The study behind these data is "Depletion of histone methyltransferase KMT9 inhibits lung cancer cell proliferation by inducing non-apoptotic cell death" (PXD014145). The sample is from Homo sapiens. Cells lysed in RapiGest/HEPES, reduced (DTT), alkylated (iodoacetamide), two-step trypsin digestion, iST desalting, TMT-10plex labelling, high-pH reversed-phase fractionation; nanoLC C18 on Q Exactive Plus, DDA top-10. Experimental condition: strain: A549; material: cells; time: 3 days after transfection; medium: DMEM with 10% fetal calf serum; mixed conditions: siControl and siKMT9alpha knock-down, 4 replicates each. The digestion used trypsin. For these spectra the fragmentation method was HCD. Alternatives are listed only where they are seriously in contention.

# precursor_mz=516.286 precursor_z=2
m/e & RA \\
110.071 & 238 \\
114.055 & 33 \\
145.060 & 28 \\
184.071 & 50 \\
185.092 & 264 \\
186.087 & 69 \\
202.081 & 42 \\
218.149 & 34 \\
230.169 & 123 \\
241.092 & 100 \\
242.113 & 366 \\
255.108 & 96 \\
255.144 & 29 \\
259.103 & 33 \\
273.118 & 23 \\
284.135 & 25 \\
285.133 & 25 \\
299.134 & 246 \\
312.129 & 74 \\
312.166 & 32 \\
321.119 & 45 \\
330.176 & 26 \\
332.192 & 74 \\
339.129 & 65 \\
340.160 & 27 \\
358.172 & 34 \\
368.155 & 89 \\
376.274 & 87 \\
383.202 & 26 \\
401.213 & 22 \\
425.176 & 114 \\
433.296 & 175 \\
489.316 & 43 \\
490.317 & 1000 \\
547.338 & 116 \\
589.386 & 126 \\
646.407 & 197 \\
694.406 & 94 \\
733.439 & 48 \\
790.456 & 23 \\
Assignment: (ac)-AAGGSGVGGK(tmt)
Probability: 0.99
Protein match: Ribosome biogenesis protein NOP53 (NOP53, Q9NZM5)
Residues: 2-11
Organism: Homo sapiens
Peak annotations: y1 at 376.274; y2 at 433.296; y3 at 490.317; y4 at 589.386; y5 at 646.407; y6 at 733.439; y7 at 790.456; b1 at 114.055; b2 at 185.092; b3 at 242.113; b4 at 299.134; b5-H2O at 368.155; b6-H2O at 425.176; internal GS at 145.060; internal GGS-H2O at 184.071; internal AGG at 186.087; internal GGS at 202.081; internal GGSG at 259.103; internal AGGS at 273.118; intact tag at 230.169